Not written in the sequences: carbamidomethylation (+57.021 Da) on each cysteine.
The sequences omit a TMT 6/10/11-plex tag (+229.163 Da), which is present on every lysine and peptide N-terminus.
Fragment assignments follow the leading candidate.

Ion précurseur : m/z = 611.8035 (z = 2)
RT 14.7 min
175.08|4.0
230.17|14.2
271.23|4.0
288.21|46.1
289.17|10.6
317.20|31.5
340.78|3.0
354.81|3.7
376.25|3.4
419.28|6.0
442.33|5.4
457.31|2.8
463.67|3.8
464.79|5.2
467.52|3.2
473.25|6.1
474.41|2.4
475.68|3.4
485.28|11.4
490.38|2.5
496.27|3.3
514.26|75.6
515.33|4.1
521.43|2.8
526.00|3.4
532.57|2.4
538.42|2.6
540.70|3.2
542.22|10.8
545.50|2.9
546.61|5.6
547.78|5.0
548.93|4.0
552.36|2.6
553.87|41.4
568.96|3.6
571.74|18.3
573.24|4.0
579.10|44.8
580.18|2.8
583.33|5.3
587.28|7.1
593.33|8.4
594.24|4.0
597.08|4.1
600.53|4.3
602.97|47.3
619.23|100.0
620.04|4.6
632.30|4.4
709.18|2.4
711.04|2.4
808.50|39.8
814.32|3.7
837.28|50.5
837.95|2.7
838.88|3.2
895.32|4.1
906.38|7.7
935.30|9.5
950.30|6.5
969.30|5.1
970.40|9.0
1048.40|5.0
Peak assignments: 175.08 (y1 +R) | 288.21 (y2 +L) | 514.26 (y4 +PE) | 906.38 (y8) | 317.20 (b1 +S) | 485.28 (b3 +PA) | 542.22 (b4 +G) | 935.30 (b7 +S(ph)PE) | 1048.40 (b8 +L) | 271.23 (y2-NH3) | 496.27 (y4-H2O) | 583.33 (y5-H3PO4) | 808.50 (y8-H3PO4) | 837.28 (b7-H3PO4) | 457.31 (a3) | 602.97 (prec-H2O^2) | 515.33 (y4+i)
Top hit: SPAGS(ph)PELR
How sure: almost certain
Could also be: none in contention
PTMs: phosphorylation on S5; Calculated monoisotopic mass: 1221.5958 Da; Mass error: -2.7 ppm; Intensity explained: 47%; Backbone bonds with an ion: 6 of 8; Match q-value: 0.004; From protein: Chromosome alignment-maintaining phosphoprotein 1 (CHAMP1, Q96JM3); Observed mass: 1221.592 Da; Stretches of unproven order: P2-A3, P6-E7

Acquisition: Sample source (organism): Homo sapiens. Nuclear/cytosolic fractionation; LysC/trypsin digestion, TMT labelling and pooling, Fe-NTA phosphopeptide enrichment, high-pH reversed-phase fractionation (6 fractions); nanoLC on Accucore150 C18, Orbitrap Fusion Lumos, SPS-MS3 TMT. Cleavage enzyme: trypsin. The measurements used Orbitrap Fusion Lumos as the mass spectrometer and CID for fragmentation. Fragment tolerance: 0.5 m/z.